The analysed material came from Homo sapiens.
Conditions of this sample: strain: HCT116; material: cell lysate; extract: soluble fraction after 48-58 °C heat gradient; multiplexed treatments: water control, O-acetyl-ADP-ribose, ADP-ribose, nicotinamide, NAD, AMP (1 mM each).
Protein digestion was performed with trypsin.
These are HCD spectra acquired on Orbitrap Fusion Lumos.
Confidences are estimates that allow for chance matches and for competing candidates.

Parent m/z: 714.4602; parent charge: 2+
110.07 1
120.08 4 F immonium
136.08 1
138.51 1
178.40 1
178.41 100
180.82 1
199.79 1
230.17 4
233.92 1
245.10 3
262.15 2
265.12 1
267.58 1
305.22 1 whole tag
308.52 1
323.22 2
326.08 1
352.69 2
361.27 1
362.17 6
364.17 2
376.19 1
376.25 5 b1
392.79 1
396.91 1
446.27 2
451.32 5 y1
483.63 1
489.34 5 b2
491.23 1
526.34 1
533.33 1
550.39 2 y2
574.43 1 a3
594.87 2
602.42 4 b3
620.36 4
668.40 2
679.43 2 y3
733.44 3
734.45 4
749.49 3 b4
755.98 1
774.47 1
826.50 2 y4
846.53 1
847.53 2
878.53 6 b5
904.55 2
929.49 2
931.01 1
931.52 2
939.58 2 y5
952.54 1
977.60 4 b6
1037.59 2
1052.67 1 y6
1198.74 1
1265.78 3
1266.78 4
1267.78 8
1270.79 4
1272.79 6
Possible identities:
1. (tmtpro)-ALLFEVK(tmtpro) - 0.99
Theoretical neutral mass: 1426.9045 Da; Explained intensity: 19%; Backbone bonds with an ion: 6 of 6; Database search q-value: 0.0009; Source protein: Nucleoside diphosphate phosphatase ENTPD5 (ENTPD5, O75356); Protein positions: 143-149; Organism: Homo sapiens; Precursor neutral mass: 1426.906 Da